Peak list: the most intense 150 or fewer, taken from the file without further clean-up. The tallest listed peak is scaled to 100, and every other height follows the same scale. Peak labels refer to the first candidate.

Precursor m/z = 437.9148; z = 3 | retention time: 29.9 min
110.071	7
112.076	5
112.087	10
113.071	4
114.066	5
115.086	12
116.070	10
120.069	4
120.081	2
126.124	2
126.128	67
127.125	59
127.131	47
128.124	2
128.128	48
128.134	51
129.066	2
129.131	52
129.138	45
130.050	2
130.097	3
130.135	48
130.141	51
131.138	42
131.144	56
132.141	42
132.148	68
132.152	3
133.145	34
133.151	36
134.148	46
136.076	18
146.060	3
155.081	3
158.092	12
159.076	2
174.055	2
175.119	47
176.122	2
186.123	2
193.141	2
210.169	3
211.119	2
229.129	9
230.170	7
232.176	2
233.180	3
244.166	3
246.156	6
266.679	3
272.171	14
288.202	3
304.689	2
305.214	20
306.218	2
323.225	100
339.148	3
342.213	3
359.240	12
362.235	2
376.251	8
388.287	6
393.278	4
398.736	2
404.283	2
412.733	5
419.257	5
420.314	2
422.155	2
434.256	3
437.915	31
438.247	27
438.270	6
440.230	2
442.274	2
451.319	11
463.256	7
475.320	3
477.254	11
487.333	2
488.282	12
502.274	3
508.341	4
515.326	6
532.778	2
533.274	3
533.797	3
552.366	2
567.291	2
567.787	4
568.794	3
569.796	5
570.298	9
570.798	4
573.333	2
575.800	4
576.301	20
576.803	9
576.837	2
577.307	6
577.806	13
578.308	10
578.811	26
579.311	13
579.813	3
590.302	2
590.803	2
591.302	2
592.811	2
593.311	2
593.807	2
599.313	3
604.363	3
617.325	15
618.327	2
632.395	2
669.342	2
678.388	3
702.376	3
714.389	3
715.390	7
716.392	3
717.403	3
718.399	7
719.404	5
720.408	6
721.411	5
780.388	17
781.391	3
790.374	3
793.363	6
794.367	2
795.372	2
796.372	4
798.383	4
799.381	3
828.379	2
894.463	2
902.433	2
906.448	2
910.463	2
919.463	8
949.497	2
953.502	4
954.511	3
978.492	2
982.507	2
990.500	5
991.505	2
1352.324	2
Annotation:
- imm(R-NH3), 112.087
- reporter, 126.124
- reporter, 126.128
- reporter, 127.125
- reporter, 127.131
- reporter, 128.124
- reporter, 128.128
- reporter, 128.134
- reporter, 129.131
- reporter, 129.138
- reporter, 130.135
- reporter, 130.141
- reporter, 131.138
- reporter, 131.144
- reporter, 132.141
- reporter, 132.148
- reporter, 132.152
- reporter, 133.145
- reporter, 133.151
- reporter, 134.148
- imm(Y), 136.076
- y1-NH3, 158.092
- y1, 175.119
- y1+i, 176.122
- y2-NH3, 229.129
- y2, 246.156
- b2^2, 266.679
- cleaved tag, 305.214
- cleaved tag+i, 306.218
- y3-NH3, 342.213
- y3, 359.240
- b1, 376.251
- b4^2, 412.733
- YEE internal, 422.155
- precursor^3, 437.915
- precursor^3+i, 438.247
- b5^2, 477.254
- y4, 488.282
- b2-NH3, 515.326
- b6^2, 533.797
- y5-H2O, 599.313
- y5, 617.325
- y5+i, 618.327
- b3-NH3, 678.388
- y6, 780.388
- y6+i, 781.391
- y7-NH3, 919.463
- b5, 953.502
- b5+i, 954.511
Sequence: [+304.2071]-ARYEEIAR, high
PTMs: a TMTpro tag on the N-terminus
Molecular formula: C51[13C]7H95N15[15N]2O17
Theoretical neutral mass: 1310.7267 Da
Explained intensity: 67%
Bonds covered: 7 of 7
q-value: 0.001
Organism: Homo sapiens

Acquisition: Species: Homo sapiens. Digested with trypsin. Spectra from Orbitrap Exploris 480, fragmentation method HCD.